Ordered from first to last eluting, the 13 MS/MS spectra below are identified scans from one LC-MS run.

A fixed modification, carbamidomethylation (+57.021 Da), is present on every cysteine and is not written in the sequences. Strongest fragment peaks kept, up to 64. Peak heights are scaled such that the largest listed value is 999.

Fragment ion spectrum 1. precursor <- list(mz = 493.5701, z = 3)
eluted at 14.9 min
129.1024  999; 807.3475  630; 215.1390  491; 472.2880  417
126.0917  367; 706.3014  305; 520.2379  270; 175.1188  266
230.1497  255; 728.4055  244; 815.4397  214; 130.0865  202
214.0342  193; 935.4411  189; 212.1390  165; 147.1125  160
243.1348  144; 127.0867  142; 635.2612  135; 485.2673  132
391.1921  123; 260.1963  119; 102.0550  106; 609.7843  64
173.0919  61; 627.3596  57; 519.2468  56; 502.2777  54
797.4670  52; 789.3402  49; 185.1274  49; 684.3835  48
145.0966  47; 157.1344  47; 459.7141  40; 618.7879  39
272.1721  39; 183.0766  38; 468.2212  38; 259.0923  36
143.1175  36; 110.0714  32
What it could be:
1. LEEATKTADESER	0.99
Marked peaks: 175.1188 -> y1; 391.1921 -> y3; 520.2379 -> y4; 635.2612 -> y5; 706.3014 -> y6; 807.3475 -> y7; 935.4411 -> y8; 468.2212 -> y8^2; 618.7879 -> y11^2; 243.1348 -> b2; 789.3402 -> y7-H2O; 459.7141 -> y8-NH3^2; 609.7843 -> y11-H2O^2; 215.1390 -> a2; 102.0550 -> Imm-E

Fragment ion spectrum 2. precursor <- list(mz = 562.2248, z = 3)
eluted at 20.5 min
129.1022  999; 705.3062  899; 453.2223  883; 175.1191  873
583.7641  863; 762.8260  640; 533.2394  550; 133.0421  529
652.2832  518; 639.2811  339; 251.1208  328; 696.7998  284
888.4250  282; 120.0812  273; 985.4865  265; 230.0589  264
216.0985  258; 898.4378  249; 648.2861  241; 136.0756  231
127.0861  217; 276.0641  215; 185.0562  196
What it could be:
1. CDNETCPRPGCYR	0.99
Marked peaks: 175.1191 -> y1; 652.2832 -> y5; 453.2223 -> y7^2; 533.2394 -> y8^2; 583.7641 -> y9^2; 648.2861 -> y10^2; 705.3062 -> y11^2; 762.8260 -> y12^2; 276.0641 -> b2; 888.4250 -> y7-NH3; 639.2811 -> y10-H2O^2; 696.7998 -> y11-NH3^2; 133.0421 -> a1; 136.0756 -> Imm-Y

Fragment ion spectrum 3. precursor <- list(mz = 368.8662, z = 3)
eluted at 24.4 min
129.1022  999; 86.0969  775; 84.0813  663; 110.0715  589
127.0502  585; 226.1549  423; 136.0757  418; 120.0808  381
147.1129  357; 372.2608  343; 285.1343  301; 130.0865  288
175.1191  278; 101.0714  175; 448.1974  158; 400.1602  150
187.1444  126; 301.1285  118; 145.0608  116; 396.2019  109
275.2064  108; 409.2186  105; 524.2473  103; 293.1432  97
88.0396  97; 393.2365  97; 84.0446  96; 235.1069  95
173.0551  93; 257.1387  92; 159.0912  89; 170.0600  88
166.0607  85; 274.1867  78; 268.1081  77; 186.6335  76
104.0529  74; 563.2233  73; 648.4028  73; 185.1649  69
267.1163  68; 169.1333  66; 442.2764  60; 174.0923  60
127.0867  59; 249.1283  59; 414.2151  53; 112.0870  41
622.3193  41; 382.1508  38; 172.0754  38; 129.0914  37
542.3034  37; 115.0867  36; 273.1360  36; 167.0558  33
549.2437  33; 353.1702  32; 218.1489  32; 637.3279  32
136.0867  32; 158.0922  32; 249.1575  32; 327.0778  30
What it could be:
1. GDFHYLPKK	0.99
Marked peaks: 147.1129 -> y1; 275.2064 -> y2; 372.2608 -> y3; 186.6335 -> y3^2; 648.4028 -> y5; 393.2365 -> y6^2; 173.0551 -> b2; 129.1022 -> y1-H2O; 130.0865 -> y1-NH3; 145.0608 -> a2; 400.1602 -> int DFH; 414.2151 -> int HYL; 448.1974 -> int FHY; 563.2233 -> int DFHY; 84.0813 -> Imm-K-NH3; 86.0969 -> Imm-L/I; 88.0396 -> Imm-D; 110.0715 -> Imm-H; 120.0808 -> Imm-F; 136.0757 -> Imm-Y

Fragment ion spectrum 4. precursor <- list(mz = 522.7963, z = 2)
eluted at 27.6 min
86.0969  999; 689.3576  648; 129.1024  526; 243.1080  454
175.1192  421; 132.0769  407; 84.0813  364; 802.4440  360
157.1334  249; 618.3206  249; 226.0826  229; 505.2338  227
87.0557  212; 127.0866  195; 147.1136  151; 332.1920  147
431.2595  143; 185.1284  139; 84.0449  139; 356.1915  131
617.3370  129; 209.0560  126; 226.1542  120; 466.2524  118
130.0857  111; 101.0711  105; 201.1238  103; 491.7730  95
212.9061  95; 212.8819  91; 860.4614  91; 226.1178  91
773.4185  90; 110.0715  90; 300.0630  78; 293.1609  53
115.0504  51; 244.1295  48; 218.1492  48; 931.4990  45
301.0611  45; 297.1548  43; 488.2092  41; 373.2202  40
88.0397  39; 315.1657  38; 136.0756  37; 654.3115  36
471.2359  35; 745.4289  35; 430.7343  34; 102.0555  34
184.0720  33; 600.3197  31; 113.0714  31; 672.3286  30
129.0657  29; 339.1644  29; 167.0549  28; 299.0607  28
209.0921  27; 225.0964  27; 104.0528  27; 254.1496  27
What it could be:
1. IADKWVNAK	0.99
Marked peaks: 147.1136 -> y1; 218.1492 -> y2; 332.1920 -> y3; 431.2595 -> y4; 617.3370 -> y5; 745.4289 -> y6; 373.2202 -> y6^2; 860.4614 -> y7; 430.7343 -> y7^2; 931.4990 -> y8; 466.2524 -> y8^2; 185.1284 -> b2; 129.1024 -> y1-H2O; 130.0857 -> y1-NH3; 201.1238 -> y2-NH3; 315.1657 -> y3-NH3; 157.1334 -> a2; 471.2359 -> int WVNA; 84.0813 -> Imm-K-NH3; 86.0969 -> Imm-L/I; 87.0557 -> Imm-N; 88.0397 -> Imm-D

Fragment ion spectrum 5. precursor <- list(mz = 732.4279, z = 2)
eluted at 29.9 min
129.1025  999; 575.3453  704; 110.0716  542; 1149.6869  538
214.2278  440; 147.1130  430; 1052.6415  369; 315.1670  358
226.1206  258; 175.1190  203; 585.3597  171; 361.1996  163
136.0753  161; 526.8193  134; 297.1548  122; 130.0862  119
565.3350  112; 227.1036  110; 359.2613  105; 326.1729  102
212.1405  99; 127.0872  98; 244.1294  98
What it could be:
1. KDAPPLEKPEVIK	0.99
Marked peaks: 147.1130 -> y1; 359.2613 -> y3; 585.3597 -> y5; 1052.6415 -> y9; 526.8193 -> y9^2; 1149.6869 -> y10; 575.3453 -> y10^2; 244.1294 -> b2; 315.1670 -> b3; 129.1025 -> y1-H2O; 130.0862 -> y1-NH3; 226.1206 -> b2-H2O; 227.1036 -> b2-NH3; 297.1548 -> b3-H2O; 326.1729 -> int PEV; 565.3350 -> int PPLEK

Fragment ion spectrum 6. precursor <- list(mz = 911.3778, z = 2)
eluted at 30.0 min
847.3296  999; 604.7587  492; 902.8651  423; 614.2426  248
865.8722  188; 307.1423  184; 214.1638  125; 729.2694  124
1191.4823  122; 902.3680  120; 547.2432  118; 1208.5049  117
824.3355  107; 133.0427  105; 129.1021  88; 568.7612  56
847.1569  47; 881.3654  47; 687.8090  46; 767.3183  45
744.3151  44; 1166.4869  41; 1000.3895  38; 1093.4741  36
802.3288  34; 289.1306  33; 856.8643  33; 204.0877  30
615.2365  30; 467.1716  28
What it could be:
1. SACEAFRRDDFCCK	0.90
Marked peaks: 307.1423 -> y2; 467.1716 -> y3; 614.2426 -> y4; 729.2694 -> y5; 1000.3895 -> y7; 687.8090 -> y10^2; 1093.4741 -> b9; 547.2432 -> b9^2; 1208.5049 -> b10; 604.7587 -> b10^2; 129.1021 -> y1-H2O; 289.1306 -> y2-H2O; 1191.4823 -> b10-NH3; 902.3680 -> precursor-H2O^2; 902.8651 -> precursor-NH3^2; 133.0427 -> Imm-C(cam)

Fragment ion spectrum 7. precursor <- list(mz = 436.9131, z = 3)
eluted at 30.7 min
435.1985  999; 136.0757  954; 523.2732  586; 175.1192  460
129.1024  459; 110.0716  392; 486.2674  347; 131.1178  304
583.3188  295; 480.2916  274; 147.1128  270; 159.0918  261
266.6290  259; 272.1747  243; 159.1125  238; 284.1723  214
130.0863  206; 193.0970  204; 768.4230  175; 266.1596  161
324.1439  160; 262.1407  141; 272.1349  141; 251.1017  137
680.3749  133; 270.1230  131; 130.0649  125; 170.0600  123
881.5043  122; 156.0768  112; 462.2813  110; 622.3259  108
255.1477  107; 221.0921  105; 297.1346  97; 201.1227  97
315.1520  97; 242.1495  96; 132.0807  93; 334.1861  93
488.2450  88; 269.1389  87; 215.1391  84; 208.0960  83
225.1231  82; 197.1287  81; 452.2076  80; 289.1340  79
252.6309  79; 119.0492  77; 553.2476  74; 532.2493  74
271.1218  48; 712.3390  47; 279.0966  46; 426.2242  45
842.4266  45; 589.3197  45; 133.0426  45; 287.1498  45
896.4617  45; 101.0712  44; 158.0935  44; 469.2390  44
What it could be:
1. IQWICKPVHK	0.99
Marked peaks: 147.1128 -> y1; 284.1723 -> y2; 480.2916 -> y4; 768.4230 -> y6; 881.5043 -> y7; 242.1495 -> b2; 129.1024 -> y1-H2O; 130.0863 -> y1-NH3; 266.1596 -> y2-H2O; 462.2813 -> y4-H2O; 225.1231 -> b2-NH3; 101.0712 -> Imm-Q; 110.0716 -> Imm-H; 133.0426 -> Imm-C(cam); 159.0918 -> Imm-W
Another precursor seems to contribute: DRYPPPPPVDR, charge 3, m/z 436.89; its peaks: 175.1192 -> y1; 272.1349 -> b2; 435.1985 -> b3; 486.2674 -> y4; 532.2493 -> b4; 583.3188 -> y5; 680.3749 -> y6

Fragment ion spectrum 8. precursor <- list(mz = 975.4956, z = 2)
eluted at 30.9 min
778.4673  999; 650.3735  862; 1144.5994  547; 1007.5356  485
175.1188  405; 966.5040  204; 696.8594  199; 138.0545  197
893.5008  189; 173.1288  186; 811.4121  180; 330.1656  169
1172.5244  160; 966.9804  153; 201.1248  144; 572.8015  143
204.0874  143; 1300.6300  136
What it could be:
1. TVELDTFHNDKPIQHR	0.99
Marked peaks: 175.1188 -> y1; 650.3735 -> y5; 778.4673 -> y6; 893.5008 -> y7; 1007.5356 -> y8; 1144.5994 -> y9; 572.8015 -> y9^2; 696.8594 -> y11^2; 201.1248 -> b2; 330.1656 -> b3; 1172.5244 -> b10; 173.1288 -> a2; 966.9804 -> precursor-NH3^2

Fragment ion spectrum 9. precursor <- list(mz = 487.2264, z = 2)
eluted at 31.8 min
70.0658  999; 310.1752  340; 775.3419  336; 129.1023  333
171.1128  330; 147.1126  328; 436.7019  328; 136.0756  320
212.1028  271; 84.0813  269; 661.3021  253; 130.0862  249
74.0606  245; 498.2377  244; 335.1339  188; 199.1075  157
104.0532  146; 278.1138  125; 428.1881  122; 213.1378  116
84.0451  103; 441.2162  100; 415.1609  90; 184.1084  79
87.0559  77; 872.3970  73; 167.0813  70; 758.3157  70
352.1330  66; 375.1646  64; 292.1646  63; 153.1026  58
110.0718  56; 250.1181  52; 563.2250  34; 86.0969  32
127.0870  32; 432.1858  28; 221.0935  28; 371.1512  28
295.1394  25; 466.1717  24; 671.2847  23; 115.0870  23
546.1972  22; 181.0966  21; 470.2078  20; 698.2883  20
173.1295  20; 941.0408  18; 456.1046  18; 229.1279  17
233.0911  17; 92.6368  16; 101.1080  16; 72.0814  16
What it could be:
1. TPNYGMYK	0.99
Marked peaks: 147.1126 -> y1; 310.1752 -> y2; 441.2162 -> y3; 498.2377 -> y4; 661.3021 -> y5; 775.3419 -> y6; 872.3970 -> y7; 436.7019 -> y7^2; 199.1075 -> b2; 129.1023 -> y1-H2O; 130.0862 -> y1-NH3; 292.1646 -> y2-H2O; 758.3157 -> y6-NH3; 428.1881 -> y7-NH3^2; 181.0966 -> b2-H2O; 295.1394 -> b3-H2O; 74.0606 -> a1; 171.1128 -> a2; 184.1084 -> int PN-CO; 212.1028 -> int PN; 221.0935 -> int YG; 250.1181 -> int NY-CO; 278.1138 -> int NY; 335.1339 -> int NYG; 352.1330 -> int YGM; 375.1646 -> int PNY; 432.1858 -> int PNYG; 466.1717 -> int NYGM; 563.2250 -> int PNYGM; 70.0658 -> Imm-P; 84.0813 -> Imm-K-NH3; 87.0559 -> Imm-N; 101.1080 -> Imm-K; 104.0532 -> Imm-M; 136.0756 -> Imm-Y

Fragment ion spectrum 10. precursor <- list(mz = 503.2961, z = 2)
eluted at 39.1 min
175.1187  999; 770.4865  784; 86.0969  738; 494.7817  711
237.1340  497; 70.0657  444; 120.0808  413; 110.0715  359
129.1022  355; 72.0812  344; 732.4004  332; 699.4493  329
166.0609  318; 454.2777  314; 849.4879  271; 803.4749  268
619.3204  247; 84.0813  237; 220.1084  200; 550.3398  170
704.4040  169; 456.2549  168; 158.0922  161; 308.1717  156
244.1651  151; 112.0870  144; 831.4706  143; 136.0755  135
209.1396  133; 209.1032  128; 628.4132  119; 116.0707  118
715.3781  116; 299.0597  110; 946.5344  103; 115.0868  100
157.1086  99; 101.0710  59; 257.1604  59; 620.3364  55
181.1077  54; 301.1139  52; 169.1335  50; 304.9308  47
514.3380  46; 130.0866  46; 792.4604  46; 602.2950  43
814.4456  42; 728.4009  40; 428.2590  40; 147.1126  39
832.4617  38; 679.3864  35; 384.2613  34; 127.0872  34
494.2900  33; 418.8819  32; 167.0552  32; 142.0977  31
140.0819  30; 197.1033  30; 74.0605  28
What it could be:
1. RGLEYLVR	0.99
Marked peaks: 175.1187 -> y1; 550.3398 -> y4; 679.3864 -> y5; 792.4604 -> y6; 849.4879 -> y7; 456.2549 -> b4; 619.3204 -> b5; 732.4004 -> b6; 831.4706 -> b7; 157.1086 -> y1-H2O; 158.0922 -> y1-NH3; 257.1604 -> y2-NH3; 832.4617 -> y7-NH3; 197.1033 -> b2-NH3; 602.2950 -> b5-NH3; 715.3781 -> b6-NH3; 814.4456 -> b7-NH3; 428.2590 -> a4; 704.4040 -> a6; 803.4749 -> a7; 494.2900 -> precursor-H2O^2; 494.7817 -> precursor-NH3^2; 72.0812 -> Imm-V; 86.0969 -> Imm-L/I; 112.0870 -> Imm-R-NH3; 136.0755 -> Imm-Y

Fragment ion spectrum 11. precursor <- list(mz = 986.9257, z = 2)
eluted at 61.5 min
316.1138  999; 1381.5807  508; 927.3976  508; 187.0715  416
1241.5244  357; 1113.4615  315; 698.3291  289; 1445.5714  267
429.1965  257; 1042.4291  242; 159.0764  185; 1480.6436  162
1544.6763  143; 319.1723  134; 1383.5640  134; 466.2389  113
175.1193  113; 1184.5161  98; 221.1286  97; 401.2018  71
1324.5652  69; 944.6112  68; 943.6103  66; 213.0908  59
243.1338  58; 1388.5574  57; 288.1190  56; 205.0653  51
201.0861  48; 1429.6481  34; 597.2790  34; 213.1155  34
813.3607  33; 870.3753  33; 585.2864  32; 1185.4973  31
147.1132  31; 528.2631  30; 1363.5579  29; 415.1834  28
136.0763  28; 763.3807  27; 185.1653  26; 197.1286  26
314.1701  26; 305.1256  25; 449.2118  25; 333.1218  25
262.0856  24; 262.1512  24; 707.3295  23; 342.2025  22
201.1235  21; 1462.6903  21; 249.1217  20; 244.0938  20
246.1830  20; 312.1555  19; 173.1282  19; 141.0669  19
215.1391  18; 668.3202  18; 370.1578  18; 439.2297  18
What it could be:
1. DAEIVGM[+15.9949]GAADGGDTMFGSR	0.99
Marked peaks: 175.1193 -> y1; 262.1512 -> y2; 319.1723 -> y3; 466.2389 -> y4; 597.2790 -> y5; 698.3291 -> y6; 813.3607 -> y7; 870.3753 -> y8; 927.3976 -> y9; 1042.4291 -> y10; 1113.4615 -> y11; 1184.5161 -> y12; 1241.5244 -> y13; 1388.5574 -> y14; 1445.5714 -> y15; 187.0715 -> b2; 316.1138 -> b3; 429.1965 -> b4; 528.2631 -> b5; 585.2864 -> b6; 449.2118 -> y4-NH3; 1324.5652 -> y14-CH4SO; 1381.5807 -> y15-CH4SO; 1480.6436 -> y16-CH4SO; 668.3202 -> b7-CH4SO; 159.0764 -> a2; 288.1190 -> a3; 401.2018 -> a4; 201.0861 -> int AE; 205.0653 -> int GM[+15.9949]; 215.1391 -> int EI-CO; 243.1338 -> int EI; 244.0938 -> int ADG; 262.0856 -> int GM[+15.9949]G; 314.1701 -> int AEI; 333.1218 -> int GM[+15.9949]GA; 342.2025 -> int EIV

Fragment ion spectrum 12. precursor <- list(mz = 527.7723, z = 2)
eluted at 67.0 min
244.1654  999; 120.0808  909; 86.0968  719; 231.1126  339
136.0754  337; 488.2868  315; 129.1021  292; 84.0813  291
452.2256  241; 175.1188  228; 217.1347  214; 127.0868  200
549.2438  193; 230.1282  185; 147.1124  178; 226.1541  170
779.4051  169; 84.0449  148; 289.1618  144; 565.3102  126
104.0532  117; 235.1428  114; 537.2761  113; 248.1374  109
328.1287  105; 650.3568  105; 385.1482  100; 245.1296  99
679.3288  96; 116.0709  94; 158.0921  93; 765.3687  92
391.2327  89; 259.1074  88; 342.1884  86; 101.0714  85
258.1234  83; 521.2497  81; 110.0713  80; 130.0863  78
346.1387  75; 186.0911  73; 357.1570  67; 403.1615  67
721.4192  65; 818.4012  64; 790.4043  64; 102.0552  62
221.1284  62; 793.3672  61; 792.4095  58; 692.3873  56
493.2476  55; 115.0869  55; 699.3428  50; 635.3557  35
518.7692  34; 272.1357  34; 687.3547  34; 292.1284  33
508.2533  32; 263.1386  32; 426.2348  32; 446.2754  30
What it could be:
1. QFSGFPFPK	0.99
Marked peaks: 147.1124 -> y1; 244.1654 -> y2; 391.2327 -> y3; 488.2868 -> y4; 635.3557 -> y5; 779.4051 -> y7; 129.1021 -> y1-H2O; 130.0863 -> y1-NH3; 226.1541 -> y2-H2O; 258.1234 -> b2-H2O; 259.1074 -> b2-NH3; 346.1387 -> b3-NH3; 403.1615 -> b4-NH3; 549.2438 -> b5-H2O; 793.3672 -> b7-H2O; 101.0714 -> a1; 248.1374 -> a2; 518.7692 -> precursor-H2O^2; 292.1284 -> int FSG; 84.0449 -> Imm-Q-NH3; 84.0813 -> Imm-K-NH3; 120.0808 -> Imm-F

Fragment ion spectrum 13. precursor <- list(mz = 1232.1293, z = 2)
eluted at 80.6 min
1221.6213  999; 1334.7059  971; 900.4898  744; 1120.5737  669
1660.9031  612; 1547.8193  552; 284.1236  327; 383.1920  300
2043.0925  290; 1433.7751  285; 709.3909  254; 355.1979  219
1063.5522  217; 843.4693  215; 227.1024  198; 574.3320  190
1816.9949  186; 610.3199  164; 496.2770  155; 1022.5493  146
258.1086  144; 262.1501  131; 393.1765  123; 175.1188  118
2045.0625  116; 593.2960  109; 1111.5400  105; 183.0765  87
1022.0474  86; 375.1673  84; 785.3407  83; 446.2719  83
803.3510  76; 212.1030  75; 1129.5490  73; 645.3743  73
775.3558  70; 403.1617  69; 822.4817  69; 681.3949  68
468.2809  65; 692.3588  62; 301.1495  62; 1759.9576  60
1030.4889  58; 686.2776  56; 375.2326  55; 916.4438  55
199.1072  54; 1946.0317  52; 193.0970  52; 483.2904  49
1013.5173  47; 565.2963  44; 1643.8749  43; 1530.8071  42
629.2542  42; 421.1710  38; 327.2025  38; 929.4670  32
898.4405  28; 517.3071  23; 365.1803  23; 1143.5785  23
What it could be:
1. EAGYPEGVLNVITGYGPTAGAAISR	0.99
Marked peaks: 175.1188 -> y1; 262.1501 -> y2; 375.2326 -> y3; 446.2719 -> y4; 517.3071 -> y5; 574.3320 -> y6; 645.3743 -> y7; 843.4693 -> y9; 900.4898 -> y10; 1063.5522 -> y11; 1120.5737 -> y12; 1221.6213 -> y13; 1334.7059 -> y14; 1433.7751 -> y15; 1547.8193 -> y16; 1660.9031 -> y17; 1759.9576 -> y18; 1816.9949 -> y19; 1946.0317 -> y20; 2043.0925 -> y21; 1022.0474 -> y21^2; 258.1086 -> b3; 421.1710 -> b4; 803.3510 -> b8; 916.4438 -> b9; 1030.4889 -> b10; 1129.5490 -> b11; 1643.8749 -> y17-NH3; 183.0765 -> b2-H2O; 403.1617 -> b4-H2O; 629.2542 -> b6-H2O; 686.2776 -> b7-H2O; 785.3407 -> b8-H2O; 1111.5400 -> b11-H2O; 393.1765 -> a4; 199.1072 -> int PT; 227.1024 -> int PE; 284.1236 -> int PEG; 301.1495 -> int TAGA; 327.2025 -> int VLN; 375.1673 -> int GYGP; 383.1920 -> int PEGV; 496.2770 -> int PEGVL; 610.3199 -> int PEGVLN; 1022.5493 -> y21^2 M+1

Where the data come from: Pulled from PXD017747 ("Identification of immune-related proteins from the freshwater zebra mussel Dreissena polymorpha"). Material from Dreissena polymorpha was analysed. Protease used: trypsin. Instrument | Q Exactive HF.